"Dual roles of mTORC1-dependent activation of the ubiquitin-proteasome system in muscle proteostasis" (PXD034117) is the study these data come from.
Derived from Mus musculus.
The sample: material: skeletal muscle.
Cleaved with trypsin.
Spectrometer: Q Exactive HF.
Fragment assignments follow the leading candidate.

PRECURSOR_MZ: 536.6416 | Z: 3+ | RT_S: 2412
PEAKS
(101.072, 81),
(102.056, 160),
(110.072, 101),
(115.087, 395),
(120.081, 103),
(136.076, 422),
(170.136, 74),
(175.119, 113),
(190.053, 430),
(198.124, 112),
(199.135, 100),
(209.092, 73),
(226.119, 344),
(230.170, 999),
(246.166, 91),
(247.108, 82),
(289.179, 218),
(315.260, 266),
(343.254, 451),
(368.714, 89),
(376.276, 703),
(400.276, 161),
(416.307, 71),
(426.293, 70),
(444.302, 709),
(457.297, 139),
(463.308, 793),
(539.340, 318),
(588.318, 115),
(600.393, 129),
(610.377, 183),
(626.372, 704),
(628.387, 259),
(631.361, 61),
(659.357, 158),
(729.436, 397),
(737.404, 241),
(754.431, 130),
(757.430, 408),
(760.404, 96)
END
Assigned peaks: imm. Q (101.072); imm. E (102.056); imm. Y (136.076); PQ-CO internal (198.124); PQ internal (226.119); whole tag (230.170); a1 (315.260); b1 (343.254); y4-H2O++ (368.714); y1 (376.276); a2 (416.307); b2-H2O (426.293); b2 (444.302); y2 (463.308); a4 (600.393); b4-H2O (610.377); y3 (626.372); b4 (628.387); a5 (729.436); y4-NH3 (737.404); y4 (754.431); b5 (757.430)
ID: (tmt)-ITPSEPQYSK(tmt)
Certainty: almost certain
Alternative assignments: none in contention
PTMs: a TMT 6/10/11-plex tag on the N-terminus and a TMT 6/10/11-plex tag on K10 | Elemental formula: C67[13C]8H120N14[15N]2O22 | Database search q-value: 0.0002 | Measured neutral mass: 1606.903 Da | Order taken from the database: P3-S4